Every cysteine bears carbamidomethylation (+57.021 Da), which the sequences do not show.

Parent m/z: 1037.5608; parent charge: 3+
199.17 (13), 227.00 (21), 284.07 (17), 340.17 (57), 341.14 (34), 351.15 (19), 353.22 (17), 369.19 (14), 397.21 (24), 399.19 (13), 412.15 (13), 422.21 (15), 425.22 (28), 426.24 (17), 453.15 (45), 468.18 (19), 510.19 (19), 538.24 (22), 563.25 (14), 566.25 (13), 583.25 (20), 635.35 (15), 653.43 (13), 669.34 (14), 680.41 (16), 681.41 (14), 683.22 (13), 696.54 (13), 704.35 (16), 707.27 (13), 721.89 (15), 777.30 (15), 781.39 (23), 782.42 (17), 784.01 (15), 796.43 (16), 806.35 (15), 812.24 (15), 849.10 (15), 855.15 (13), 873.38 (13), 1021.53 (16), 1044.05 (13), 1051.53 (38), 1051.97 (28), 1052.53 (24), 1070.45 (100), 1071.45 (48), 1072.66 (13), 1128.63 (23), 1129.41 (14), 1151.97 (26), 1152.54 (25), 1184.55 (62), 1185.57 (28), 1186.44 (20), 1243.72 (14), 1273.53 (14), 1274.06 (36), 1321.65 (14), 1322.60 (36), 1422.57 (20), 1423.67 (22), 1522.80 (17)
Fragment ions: [(340.17, "b3"), (425.22, "a4"), (453.15, "b4"), (538.24, "a5"), (566.25, "b5"), (781.39, "a7"), (849.10, "y24³⁺"), (1021.53, "b19²⁺"), (1051.53, "y20²⁺"), (1070.45, "y10"), (1071.45, "y10 iso1"), (1151.97, "y22²⁺"), (1184.55, "y11"), (1185.57, "y11 iso1"), (1273.53, "y24²⁺"), (1321.65, "y12"), (1422.57, "y13"), (1423.67, "y13 iso1")]
Sequence: IPELLGWSLPDAIALVTHNPAQAVNLSDR [90%]
Chemical formula: C140H224N38O42
Explained intensity: 42%
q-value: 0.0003
Species: Trichodesmium erythraeum
Observed mass: 3109.661 Da
Order not fixed by the main ion series: I1-E3, G6-W7, S8-L9, P10-V16, P20-R29

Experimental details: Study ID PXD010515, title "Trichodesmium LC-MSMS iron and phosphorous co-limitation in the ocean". Material from Trichodesmium erythraeum IMS101 was analysed. Sample details: strain: IMS101. The proteins had been digested by trypsin. The mass spectrometer used for acquisition was Orbitrap Fusion. MS2 resolution: low (0.5 m/z tolerance).